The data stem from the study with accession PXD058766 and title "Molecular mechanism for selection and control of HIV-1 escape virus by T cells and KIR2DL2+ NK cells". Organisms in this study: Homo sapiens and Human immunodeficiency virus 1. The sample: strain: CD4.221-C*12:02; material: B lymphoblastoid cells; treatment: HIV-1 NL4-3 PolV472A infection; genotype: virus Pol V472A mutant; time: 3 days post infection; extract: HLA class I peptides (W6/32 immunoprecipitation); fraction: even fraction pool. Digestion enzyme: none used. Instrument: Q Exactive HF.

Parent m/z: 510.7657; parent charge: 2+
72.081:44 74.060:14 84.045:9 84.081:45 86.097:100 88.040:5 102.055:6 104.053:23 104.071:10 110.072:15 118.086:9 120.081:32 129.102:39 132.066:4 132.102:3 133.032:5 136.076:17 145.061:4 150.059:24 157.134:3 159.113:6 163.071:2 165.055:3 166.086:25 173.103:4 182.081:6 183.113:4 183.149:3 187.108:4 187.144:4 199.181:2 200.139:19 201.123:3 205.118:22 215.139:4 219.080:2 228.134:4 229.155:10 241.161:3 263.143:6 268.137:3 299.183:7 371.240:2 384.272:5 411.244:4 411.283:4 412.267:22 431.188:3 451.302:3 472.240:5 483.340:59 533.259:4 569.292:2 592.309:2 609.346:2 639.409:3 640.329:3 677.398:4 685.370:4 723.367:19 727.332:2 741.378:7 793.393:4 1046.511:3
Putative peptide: NIKTPMMSV
Match confidence: confident
Other possibilities: n/a
Error: +2.4 ppm
Backbone bonds with an ion: 4 of 8
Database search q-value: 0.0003
Observed mass: 1019.517 Da
Stretches of unproven order: N1-I2, K3-M6
Labelled peaks:
immonium L/I 86.097
immonium K-NH3 84.081
immonium V 72.081
immonium M 104.053
y2 205.118
a2 200.139
immonium T 74.060
y1 118.086
b6 685.370
y7 793.393
b2 228.134
y2-H2O 187.108